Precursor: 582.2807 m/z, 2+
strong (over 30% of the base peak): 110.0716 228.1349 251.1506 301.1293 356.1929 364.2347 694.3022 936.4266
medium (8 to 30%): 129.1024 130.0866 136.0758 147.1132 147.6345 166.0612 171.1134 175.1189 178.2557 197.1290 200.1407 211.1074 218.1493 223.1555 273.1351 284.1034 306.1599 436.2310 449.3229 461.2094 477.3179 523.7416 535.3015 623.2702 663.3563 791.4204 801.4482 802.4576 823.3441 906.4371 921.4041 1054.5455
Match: VQLEAGC[Carbamidomethyl]QMK
How sure: 99%
Other contenders: none
Modified residues: carbamidomethylation on C7
Molecular formula: C47H82N14O16S2
Precursor mass error: -0.5 ppm
Share of listed intensity explained: 31%
Backbone bonds with an ion: 5 of 9
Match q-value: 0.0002
Precursor neutral mass: 1162.547 Da
Fragment annotation:
ion	m/z
y1	147.1132
y5	623.2702
y6	694.3022
y7	823.3441
y8	936.4266
b2	228.1349
y1-H2O	129.1024
y1-NH3	130.0866
y9-H2O^2	523.7416
b2-NH3	211.1074
a2	200.1407
Likely co-fragmented peptide: EEDQQVNFR, charge 2, m/z 582.77; its peaks: y1 175.1189, y3 436.2310, y4 535.3015, y5 663.3563, y6 791.4204

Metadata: The sample was taken from Moorella thermoacetica ATCC 39073. Sample details: strain: ATCC 39073. The digest was prepared with trypsin. These are HCD spectra acquired on Orbitrap Fusion Lumos.